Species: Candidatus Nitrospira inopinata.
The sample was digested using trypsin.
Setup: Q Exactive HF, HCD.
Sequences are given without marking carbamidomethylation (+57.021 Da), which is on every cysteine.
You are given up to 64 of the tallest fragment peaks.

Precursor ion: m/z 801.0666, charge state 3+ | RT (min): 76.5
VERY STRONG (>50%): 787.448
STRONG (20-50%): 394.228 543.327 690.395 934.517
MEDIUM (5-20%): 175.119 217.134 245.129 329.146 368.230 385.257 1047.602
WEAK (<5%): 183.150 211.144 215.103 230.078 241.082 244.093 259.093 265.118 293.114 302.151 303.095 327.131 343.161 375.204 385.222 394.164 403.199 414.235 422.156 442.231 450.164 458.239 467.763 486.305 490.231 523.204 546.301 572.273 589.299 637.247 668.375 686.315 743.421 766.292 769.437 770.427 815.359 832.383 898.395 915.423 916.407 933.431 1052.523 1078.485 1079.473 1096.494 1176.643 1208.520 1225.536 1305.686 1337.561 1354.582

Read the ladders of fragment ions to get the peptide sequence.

The precursor, m/z 801.0666 with charge state 3+, has neutral mass 2400.178 Da.

y series, read from the C-terminus, beginning at water plus a proton (19.018):
y1 175.119: +156.101 = R
y3 385.257: +210.138 = a mass that would fit L/I + P
y4 486.305: +101.048 = T
y5 543.327: +57.022 = G
y6 690.395: +147.068 = F
y7 787.448: +97.053 = P
y8 934.517: +147.069 = F
y9 1047.602: +113.085 = L/I
y10 1176.643: +129.041 = E
y11 1305.686: +129.043 = E
MH+ exceeds the last y ion by 1095.50, corresponding to residues left unassigned

b ladder from the N-terminus, baseline proton = 1.007:
b2 215.103: +214.096 = a mass that would fit D + V
b3 329.146: +114.043 = N
b4 442.231: +113.085 = L/I
b5 589.299: +147.068 = F
b7 832.383: +243.084 = a mass that would fit D + Q, or E + N, or G + W
b8 933.431: +101.048 = T
b9 1096.494: +163.063 = Y
b10 1225.536: +129.042 = E
b11 1354.582: +129.046 = E

What the steps support is (214.096 Da)NLF(243.084 Da)TYEELFPFGT(210.138 Da)R; they leave the rest open. Each L may be isoleucine.

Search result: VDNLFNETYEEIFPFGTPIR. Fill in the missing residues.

214.096: VD, 214.095 by calculation
243.084: NE, 243.086 by calculation
210.138: PI, 210.137 by calculation
Peptide mass: 2400.164 Da (calculated).

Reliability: 99%
Peak labels: 175.119 -> y1 | 183.150 -> internal-PI-CO | 211.144 -> internal-PI | 215.103 -> b2 | 217.134 -> internal-FP-CO | 230.078 -> internal-DN | 241.082 -> internal-EE-H2O | 244.093 -> internal-NE | 245.129 -> internal-FP | 259.093 -> internal-EE | 265.118 -> internal-TY | 293.114 -> internal-YE | 302.151 -> internal-PFG | 329.146 -> b3 | 343.161 -> internal-DNL | 368.230 -> y3-NH3 | 375.204 -> internal-NLF | 385.222 -> y7-H2O 2+ | 385.257 -> y3 | 394.164 -> internal-ETY | 394.228 -> y7 2+ | 403.199 -> internal-PFGT | 414.235 -> a4 | 422.156 -> internal-YEE | 442.231 -> b4 | 467.763 -> y8 2+ | 486.305 -> y4 | 490.231 -> internal-DNLF | 523.204 -> internal-ETYE | 543.327 -> y5 | 572.273 -> b5-NH3 | 589.299 -> b5 | 686.315 -> b6-NH3 | 690.395 -> y6 | 769.437 -> y7-H2O | 770.427 -> y7-NH3 | 787.448 -> y7 | 815.359 -> b7-NH3 | 832.383 -> b7 | 915.423 -> b8-H2O | 916.407 -> b8-NH3 | 933.431 -> b8 | 934.517 -> y8 | 1047.602 -> y9 | 1078.485 -> b9-H2O | 1079.473 -> b9-NH3 | 1096.494 -> b9 | 1176.643 -> y10 | 1208.520 -> b10-NH3 | 1225.536 -> b10 | 1305.686 -> y11 | 1337.561 -> b11-NH3 | 1354.582 -> b11